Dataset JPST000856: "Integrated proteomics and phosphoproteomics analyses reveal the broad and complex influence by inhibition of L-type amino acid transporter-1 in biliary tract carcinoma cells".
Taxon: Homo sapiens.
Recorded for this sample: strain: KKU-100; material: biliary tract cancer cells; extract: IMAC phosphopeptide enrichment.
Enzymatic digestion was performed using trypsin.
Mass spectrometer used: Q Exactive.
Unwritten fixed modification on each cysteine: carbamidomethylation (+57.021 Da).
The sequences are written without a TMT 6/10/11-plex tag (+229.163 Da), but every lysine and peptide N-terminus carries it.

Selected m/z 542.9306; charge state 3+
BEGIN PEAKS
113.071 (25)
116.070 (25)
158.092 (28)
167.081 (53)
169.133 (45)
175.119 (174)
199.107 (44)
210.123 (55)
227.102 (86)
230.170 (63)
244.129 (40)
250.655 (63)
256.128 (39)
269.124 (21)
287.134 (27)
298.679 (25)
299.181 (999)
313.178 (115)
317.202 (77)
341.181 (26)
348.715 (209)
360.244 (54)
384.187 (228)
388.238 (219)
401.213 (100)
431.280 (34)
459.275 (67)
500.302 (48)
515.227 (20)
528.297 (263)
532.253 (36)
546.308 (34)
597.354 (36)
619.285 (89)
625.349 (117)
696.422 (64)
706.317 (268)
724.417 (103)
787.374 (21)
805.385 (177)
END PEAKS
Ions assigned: y6 (706.317), b4-H3PO4 (528.297), y3-NH3 (384.187), b2 (388.238), y7 (805.385), y1 (175.119), b5-H3PO4 (625.349), b6-H3PO4 (724.417), y3 (401.213), y5 (619.285), internal-PE (227.102), b1 (317.202), b3 (459.275), tag ion (230.170), a2 (360.244), internal-PE-CO (199.107), y4 (532.253), a3 (431.280), y1-NH3 (158.092), y2-NH3 (287.134), y7-H2O (787.374), y4-NH3 (515.227)
Putative IDs: {"SAAS[Phospho]PVVSSMPER": "almost certain, 99%"}
Monoisotopic mass: 1625.7687 Da | Error: +0.8 ppm | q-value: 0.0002 | From protein: Protein SON (SON, P18583) | Residues: 1766-1778 | Observed mass: 1625.770 Da | Order not shown by the fragments: S4-V6, P11-E12